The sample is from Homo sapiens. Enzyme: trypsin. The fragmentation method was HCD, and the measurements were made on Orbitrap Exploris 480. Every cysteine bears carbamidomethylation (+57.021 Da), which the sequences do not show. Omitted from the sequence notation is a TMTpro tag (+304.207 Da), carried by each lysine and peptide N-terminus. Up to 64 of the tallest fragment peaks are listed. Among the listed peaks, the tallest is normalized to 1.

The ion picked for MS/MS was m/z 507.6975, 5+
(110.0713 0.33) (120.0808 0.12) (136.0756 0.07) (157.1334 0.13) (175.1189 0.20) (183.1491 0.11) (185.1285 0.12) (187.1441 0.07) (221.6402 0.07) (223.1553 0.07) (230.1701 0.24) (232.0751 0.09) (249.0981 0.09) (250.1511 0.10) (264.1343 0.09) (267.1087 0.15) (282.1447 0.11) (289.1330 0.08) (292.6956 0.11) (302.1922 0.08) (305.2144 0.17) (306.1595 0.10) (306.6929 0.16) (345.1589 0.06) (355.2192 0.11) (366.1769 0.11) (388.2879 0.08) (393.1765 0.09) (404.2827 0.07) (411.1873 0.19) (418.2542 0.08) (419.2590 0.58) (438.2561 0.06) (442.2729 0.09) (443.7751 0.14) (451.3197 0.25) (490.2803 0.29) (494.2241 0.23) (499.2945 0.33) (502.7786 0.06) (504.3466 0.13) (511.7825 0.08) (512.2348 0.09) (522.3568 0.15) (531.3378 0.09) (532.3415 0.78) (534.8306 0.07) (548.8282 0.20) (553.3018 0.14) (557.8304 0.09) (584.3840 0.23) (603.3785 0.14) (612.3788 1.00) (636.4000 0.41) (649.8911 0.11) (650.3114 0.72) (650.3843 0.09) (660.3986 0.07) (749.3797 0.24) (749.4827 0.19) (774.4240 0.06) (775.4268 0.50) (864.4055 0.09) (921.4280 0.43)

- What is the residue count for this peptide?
  18 amino acid residues.

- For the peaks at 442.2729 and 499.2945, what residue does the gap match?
  The gap amounts to 57.0216; the matching residue is glycine (G) at residue mass 57.0215.

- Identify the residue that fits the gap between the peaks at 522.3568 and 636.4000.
  They sit 114.0432 apart, and that matches asparagine (N) (residue mass 114.0429).

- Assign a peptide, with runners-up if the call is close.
  HGLPPSETIAIVEHINAK
Confidence in the match: very strong

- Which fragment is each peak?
  110.07 [H immonium], 221.64 [b1^2], 250.15 [b2^2], 264.13 [PPS-H2O internal], 282.14 [PPS internal], 305.21 [cleaved tag], 306.69 [b3^2], 355.22 [b4^2], 366.18 [VEH internal], 411.19 [PPSE internal], 438.26 [b6-H2O^2], 442.27 [b1], 443.78 [y5^2], 451.32 [y1], 499.29 [b2], 502.78 [b7-H2O^2], 504.35 [y2-H2O], 511.78 [b7^2], 512.23 [PPSET internal], 522.36 [y2], 548.83 [y7-H2O^2], 553.30 [b8-H2O^2], 557.83 [y7^2], 584.38 [a3], 612.38 [b3], 636.40 [y3], 649.89 [y9^2], 749.48 [y4]
Further peaks fit a co-eluting peptide: NLAGDVCAIMR, 3+, precursor 508.60. Ions: 175.12 [y1], 306.16 [y2], 490.28 [y4], 532.34 [b2], 603.38 [b3], 650.31 [y5], 660.40 [b4], 749.38 [y6], 775.43 [b5], 864.41 [y7], 921.43 [y8]